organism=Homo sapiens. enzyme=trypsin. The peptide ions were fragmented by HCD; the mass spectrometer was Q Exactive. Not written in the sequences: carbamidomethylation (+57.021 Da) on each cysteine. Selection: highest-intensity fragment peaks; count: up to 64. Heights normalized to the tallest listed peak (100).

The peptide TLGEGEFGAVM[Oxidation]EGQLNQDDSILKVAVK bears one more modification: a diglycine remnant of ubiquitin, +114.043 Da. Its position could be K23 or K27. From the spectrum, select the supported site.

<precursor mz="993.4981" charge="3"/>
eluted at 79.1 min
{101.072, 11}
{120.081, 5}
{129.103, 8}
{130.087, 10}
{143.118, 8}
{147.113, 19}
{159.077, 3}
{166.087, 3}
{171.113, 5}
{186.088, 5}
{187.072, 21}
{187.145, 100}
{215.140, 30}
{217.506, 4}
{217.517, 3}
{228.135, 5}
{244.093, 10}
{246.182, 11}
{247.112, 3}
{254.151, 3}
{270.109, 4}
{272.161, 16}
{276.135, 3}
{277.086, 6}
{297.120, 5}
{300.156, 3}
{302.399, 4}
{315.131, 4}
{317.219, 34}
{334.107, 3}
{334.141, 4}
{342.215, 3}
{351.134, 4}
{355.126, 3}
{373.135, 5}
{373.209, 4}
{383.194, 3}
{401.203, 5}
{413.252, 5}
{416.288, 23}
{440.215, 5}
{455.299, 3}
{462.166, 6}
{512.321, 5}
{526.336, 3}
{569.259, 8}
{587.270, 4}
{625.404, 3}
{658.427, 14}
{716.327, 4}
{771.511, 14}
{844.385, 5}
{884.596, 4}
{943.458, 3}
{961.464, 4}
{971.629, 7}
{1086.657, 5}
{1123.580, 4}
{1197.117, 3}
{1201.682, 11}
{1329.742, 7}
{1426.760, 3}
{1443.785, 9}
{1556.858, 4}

The site is K23, that is, TLGEGEFGAVM[Oxidation]EGQLNQDDSILK[GG]VAVK. The assignment to K23 agrees with y1 at 147.113, y3 at 317.219 and y4 at 416.288, while the assignment to K27 does not.

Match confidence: 99%
Peaks accounted for: 187.145 (a2), 317.219 (y3), 215.140 (b2), 416.288 (y4), 187.072 (internal GE), 147.113 (y1), 272.161 (b3), 771.511 (y6), 658.427 (y5), 1201.682 (y10), 246.182 (y2), 101.072 (immonium Q), 244.093 (internal QD), 130.087 (y1-NH3), 1443.785 (y12), 569.259 (b6-H2O), 143.118 (internal LG-CO), 129.103 (y1-H2O), 971.629 (y8), 1329.742 (y11), 277.086 (internal M[Oxidation]E), 462.166 (internal M[Oxidation]EGQ), 373.135 (internal GEGE), 844.385 (b9-H2O), 1086.657 (y9), 171.113 (internal LG), 120.081 (immonium F), 401.203 (b4), 186.088 (internal GQ), 413.252 (internal K[GG]VA), 228.135 (internal LN), 512.321 (internal K[GG]VAV), 440.215 (b5-H2O), 297.120 (internal EGQ-H2O), 884.596 (y7), 587.270 (b6), 716.327 (b7-H2O), 334.141 (internal GEF), 373.209 (a4), 1556.858 (y13), 315.131 (internal EGQ), 961.464 (b10), 247.112 (internal VM[Oxidation]), 526.336 (internal LK[GG]VA), 943.458 (b10-H2O), 300.156 (internal LGE), 159.077 (internal GE-CO), 254.151 (b3-H2O), 383.194 (b4-H2O), 276.135 (internal FGA), 342.215 (internal K[GG]V), 455.299 (internal LK[GG]V), 334.107 (internal M[Oxidation]EG), 1426.760 (y12-NH3)